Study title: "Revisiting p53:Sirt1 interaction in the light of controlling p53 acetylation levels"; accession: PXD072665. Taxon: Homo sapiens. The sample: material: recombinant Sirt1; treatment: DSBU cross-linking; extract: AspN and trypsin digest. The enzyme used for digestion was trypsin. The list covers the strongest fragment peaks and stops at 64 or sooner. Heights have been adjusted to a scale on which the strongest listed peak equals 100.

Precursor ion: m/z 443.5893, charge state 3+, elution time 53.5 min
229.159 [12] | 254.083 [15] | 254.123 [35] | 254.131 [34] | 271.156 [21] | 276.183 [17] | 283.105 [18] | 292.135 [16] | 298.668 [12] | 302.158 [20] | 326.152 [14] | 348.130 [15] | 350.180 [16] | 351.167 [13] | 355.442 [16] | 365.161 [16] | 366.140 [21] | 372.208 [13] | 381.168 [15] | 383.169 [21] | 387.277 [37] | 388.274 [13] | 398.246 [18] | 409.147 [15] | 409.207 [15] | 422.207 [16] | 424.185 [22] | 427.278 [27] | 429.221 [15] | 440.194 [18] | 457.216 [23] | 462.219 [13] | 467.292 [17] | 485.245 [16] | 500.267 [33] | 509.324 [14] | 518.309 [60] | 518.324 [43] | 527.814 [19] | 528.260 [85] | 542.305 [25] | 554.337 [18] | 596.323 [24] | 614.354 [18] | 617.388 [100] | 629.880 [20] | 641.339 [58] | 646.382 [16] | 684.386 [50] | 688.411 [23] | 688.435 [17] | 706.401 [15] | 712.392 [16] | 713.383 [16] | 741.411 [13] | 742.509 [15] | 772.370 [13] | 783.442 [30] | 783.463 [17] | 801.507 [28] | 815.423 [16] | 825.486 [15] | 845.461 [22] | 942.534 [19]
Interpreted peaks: 617.388 (y5), 528.260 (b5), 518.309 (y4), 641.339 (b6), 684.386 (a7), 387.277 (y3), 801.507 (y7), 457.216 (GENR internal), 688.411 (y6), 302.158 (AVM internal), 527.814 (y9-NH3++), 712.392 (b7)
Possible identities:
1. AGENRLAVMVLR: probable
Formula: C56H101N19O16S | Organism: Escherichia coli | Neutral mass: 1327.746 Da | Order taken from the database: A1-R5, V10-R12